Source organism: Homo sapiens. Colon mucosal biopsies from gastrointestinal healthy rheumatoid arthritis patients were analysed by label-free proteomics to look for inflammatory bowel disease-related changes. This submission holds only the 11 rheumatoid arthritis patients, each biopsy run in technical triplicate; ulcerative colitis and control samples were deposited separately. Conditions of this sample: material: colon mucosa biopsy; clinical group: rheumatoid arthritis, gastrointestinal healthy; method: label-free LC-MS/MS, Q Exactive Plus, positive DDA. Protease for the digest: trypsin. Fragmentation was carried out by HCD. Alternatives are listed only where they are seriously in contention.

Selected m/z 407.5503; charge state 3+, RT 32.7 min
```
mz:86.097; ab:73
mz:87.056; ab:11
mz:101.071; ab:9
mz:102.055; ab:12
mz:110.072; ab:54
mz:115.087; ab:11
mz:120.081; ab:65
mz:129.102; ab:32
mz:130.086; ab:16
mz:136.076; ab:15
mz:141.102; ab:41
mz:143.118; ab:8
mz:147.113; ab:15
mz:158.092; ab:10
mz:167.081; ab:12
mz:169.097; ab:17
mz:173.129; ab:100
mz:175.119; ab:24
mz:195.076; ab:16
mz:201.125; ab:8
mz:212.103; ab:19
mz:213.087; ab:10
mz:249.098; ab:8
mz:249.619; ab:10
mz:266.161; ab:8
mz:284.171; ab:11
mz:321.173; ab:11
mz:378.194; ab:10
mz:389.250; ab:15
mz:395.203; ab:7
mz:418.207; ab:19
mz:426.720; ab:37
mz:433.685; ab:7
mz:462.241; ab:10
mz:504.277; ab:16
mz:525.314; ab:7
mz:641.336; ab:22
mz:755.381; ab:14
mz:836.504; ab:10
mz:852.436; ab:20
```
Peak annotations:
ion	m/z
y1 +R	175.119
y3 +TL	389.250
y4 +D	504.277
y5 +H	641.336
y5^2	321.173
y6 +N	755.381
y6^2	378.194
y7 +P	852.436
y7^2	426.720
y8^2 +A	462.241
b2 +SL	201.125
y1-17	158.092
y7-17^2	418.207
a2	173.129
int PA-28	141.102
int PA	169.097
int PN	212.103
immonium L/I	86.097
immonium N	87.056
immonium H	110.072
Top hit: SLPAPNHDTLR
Confidence in the match: 99%
Monoisotopic mass: 1219.6309 Da | Precursor error: -1.5 ppm | Share of listed intensity explained: 65% | Backbone bonds with an ion: 8 of 10 | Source protein: Rho GTPase-activating protein 27 (ARHGAP27, Q6ZUM4) | Taxon: Homo sapiens | Neutral mass: 1219.629 Da